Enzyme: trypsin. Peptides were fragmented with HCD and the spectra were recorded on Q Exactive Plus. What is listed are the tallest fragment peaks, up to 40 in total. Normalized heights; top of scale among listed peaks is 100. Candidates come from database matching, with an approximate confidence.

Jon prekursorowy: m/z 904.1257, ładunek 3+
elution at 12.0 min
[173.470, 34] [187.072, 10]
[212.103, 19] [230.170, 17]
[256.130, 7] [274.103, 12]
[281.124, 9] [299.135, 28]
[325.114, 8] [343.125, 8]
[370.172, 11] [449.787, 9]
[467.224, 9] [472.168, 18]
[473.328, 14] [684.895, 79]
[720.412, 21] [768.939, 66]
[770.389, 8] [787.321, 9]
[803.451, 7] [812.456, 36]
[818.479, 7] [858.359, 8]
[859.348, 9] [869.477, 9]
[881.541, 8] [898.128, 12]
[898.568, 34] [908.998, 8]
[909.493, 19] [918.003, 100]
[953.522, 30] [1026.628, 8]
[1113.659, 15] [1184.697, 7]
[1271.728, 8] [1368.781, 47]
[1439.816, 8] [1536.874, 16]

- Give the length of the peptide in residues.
  A total of 25 residues.

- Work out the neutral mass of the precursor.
  Taking the proton mass 1.00728 off the m/z and then multiplying by 3 gives 2709.355 Da.

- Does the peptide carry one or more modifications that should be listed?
  Yes, report a TMT 6/10/11-plex tag on K25.

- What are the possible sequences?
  {"QSSGESTQAPNSPAPSASQPATRPK[TMT6plex]": "99%"}

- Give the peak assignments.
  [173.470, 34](none) [187.072, 10](GE internal)
[212.103, 19](PN internal) [230.170, 17](tag ion)
[256.130, 7](SPA internal) [274.103, 12](SGE internal)
[281.124, 9](PNS-18 internal) [299.135, 28](PNS internal)
[325.114, 8](none) [343.125, 8](b4-17)
[370.172, 11](APNS internal) [449.787, 9](y6(2+))
[467.224, 9](PNSPA internal) [472.168, 18](b5-17)
[473.328, 14](y2) [684.895, 79](y11(2+))
[720.412, 21](y12(2+)) [768.939, 66](y13(2+))
[770.389, 8](none) [787.321, 9](b8-18)
[803.451, 7](y14-18(2+)) [812.456, 36](y14(2+))
[818.479, 7](none) [858.359, 8](b9-18)
[859.348, 9](b9-17) [869.477, 9](y15(2+))
[881.541, 8](y6-17) [898.128, 12](p-18(3+))
[898.568, 34](y6) [908.998, 8](y16-18(2+))
[909.493, 19](y16-17(2+)) [918.003, 100](y16(2+))
[953.522, 30](y17(2+)) [1026.628, 8](y7)
[1113.659, 15](y8) [1184.697, 7](y9)
[1271.728, 8](y10) [1368.781, 47](y11)
[1439.816, 8](y12) [1536.874, 16](y13)